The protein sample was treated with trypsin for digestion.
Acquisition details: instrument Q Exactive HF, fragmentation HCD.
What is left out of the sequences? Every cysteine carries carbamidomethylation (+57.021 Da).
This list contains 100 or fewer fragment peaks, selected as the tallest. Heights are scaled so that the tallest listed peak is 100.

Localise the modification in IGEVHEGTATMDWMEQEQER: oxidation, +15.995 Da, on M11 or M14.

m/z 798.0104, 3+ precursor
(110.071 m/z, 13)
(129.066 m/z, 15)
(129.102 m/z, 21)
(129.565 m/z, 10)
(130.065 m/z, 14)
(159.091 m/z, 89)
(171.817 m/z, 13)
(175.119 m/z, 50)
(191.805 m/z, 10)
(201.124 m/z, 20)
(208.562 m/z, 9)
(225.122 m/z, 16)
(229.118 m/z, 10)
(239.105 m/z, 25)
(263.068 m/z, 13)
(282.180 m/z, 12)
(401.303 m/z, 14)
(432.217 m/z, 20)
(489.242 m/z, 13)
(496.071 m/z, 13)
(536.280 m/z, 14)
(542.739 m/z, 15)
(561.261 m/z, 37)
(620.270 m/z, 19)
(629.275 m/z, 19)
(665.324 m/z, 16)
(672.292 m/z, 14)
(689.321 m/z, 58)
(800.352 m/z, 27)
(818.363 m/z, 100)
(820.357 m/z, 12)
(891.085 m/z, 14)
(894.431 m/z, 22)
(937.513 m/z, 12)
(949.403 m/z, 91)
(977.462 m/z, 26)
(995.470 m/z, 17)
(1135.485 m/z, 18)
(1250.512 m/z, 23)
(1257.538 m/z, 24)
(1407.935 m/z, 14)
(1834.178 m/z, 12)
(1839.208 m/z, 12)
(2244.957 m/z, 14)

A fit to y7 at 949.403, y9 at 1250.512 and b12 at 1257.538 is obtained with M11 and not with M14. The modification is located at M11, i.e. IGEVHEGTATM(+15.99)DWMEQEQER.

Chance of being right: 0.99
Assigned peaks: 110.071 immonium H, 159.091 immonium W, 175.119 y1, 201.124 int. EV-CO, 229.118 int. EV, 263.068 int. M(+15.99)D, 432.217 y3, 489.242 b10-H2O^2, 536.280 b5, 561.261 y4, 620.270 b12-H2O^2, 629.275 b12^2, 665.324 b6, 672.292 y5-NH3, 689.321 y5, 800.352 y6-H2O, 818.363 y6, 894.431 b9, 949.403 y7, 977.462 b10-H2O, 995.470 b10, 1135.485 y8, 1250.512 y9, 1257.538 b12